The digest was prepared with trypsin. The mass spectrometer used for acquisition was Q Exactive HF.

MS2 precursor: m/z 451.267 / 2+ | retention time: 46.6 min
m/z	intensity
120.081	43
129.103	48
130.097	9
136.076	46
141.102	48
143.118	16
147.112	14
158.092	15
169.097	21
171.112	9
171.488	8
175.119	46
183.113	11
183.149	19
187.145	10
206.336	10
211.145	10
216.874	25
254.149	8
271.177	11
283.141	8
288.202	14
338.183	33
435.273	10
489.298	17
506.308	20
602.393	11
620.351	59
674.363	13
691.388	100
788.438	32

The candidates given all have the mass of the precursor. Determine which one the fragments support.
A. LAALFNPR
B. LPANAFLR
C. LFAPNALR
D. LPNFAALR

B, that is, LPANAFLR. Ion matches (b and y): 2 for A, 8 for B, 3 for C and 5 for D.

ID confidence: 0.99
Matched peaks:
691.39	y(6)
620.35	y(5)
141.10	int. PA-CO
175.12	y(1)
120.08	immonium F
788.44	y(7)
169.10	int. PA
506.31	y(4)
183.15	a(2)
158.09	y(1)-NH3
288.20	y(2)
674.36	y(6)-NH3
271.18	y(2)-NH3
211.15	b(2)
435.27	y(3)
283.14	int. PAN